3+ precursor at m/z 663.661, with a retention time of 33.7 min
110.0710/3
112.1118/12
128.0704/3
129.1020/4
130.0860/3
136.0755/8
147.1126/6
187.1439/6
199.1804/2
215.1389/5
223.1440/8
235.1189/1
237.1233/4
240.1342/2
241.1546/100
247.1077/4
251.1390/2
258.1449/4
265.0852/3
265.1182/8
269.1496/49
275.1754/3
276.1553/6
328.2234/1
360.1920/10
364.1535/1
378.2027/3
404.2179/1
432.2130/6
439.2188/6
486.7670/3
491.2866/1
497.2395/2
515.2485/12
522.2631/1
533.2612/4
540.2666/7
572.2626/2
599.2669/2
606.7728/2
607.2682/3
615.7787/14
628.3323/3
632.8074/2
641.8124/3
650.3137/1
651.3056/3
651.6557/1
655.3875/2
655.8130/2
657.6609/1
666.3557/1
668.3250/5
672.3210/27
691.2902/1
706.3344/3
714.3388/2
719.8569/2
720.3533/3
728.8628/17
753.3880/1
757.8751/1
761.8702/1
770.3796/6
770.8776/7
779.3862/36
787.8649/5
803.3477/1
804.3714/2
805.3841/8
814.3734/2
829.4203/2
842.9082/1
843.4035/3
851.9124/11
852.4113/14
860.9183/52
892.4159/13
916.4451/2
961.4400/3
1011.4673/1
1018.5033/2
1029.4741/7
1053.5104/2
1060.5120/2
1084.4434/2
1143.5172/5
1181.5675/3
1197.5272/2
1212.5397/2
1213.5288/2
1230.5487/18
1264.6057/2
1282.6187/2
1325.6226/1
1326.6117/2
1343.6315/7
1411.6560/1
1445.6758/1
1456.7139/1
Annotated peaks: y1 (147.1126), y2 (276.1553), y3 (439.2188), y4 (540.2666), y5 (668.3250), y6 (805.3841), y7 (892.4159), y8 (1029.4741), y9 (1143.5172), y9 2+ (572.2626), y10 (1230.5487), y10 2+ (615.7787), y11 (1343.6315), y11 2+ (672.3210), y12 (1456.7139), y12 2+ (728.8628), y13 2+ (779.3862), y14 2+ (860.9183), b2 (269.1496), b3 (432.2130), b4 (533.2612), y1-H2O (129.1020), y1-NH3 (130.0860), y2-H2O (258.1449), y5-H2O (650.3137), y8-H2O (1011.4673), y10-H2O (1212.5397), y10-NH3 (1213.5288), y10-H2O 2+ (606.7728), y10-NH3 2+ (607.2682), y11-H2O (1325.6226), y11-NH3 (1326.6117), y12-H2O 2+ (719.8569), y12-NH3 2+ (720.3533), y13-H2O 2+ (770.3796), y13-NH3 2+ (770.8776), y14-H2O 2+ (851.9124), y14-NH3 2+ (852.4113), b2-H2O (251.1390), b5-H2O (628.3323), a1 (128.0704), a2 (241.1546), a3 (404.2179), precursor-H2O 3+ (657.6609), internal-TI-CO (187.1439), internal-TI (215.1389), internal-YT-CO (237.1233), internal-YT-H2O (247.1077), internal-YT (265.1182), internal-TII (328.2234), internal-LYT-H2O (360.1920), internal-LYT (378.2027), internal-LYTI (491.2866), Imm-H (110.0710), Imm-Y (136.0755)
Peptide call: [+26.0157]-ELYTIISNHSHQTYEK 0.90
PTMs: an acetaldehyde adduct on the N-terminus
Calculated monoisotopic mass: 1987.9640 Da
Intensity explained: 82%
Backbone bonds with an ion: 14 of 15
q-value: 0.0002
Source protein: ATP-dependent Clp protease proteolytic subunit (clpP, A0A1P8JMP6)
Protein positions: 176-191
Taxon: Prevotella intermedia
Neutral mass: 1987.961 Da
Order not shown by the fragments: E1-L2

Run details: Sampled organism(s): Prevotella intermedia ATCC 25611 = DSM 20706. Conditions of this sample: strain: ATCC 25611. Digestion protease: trypsin. Instrument: Orbitrap Fusion Lumos, HCD.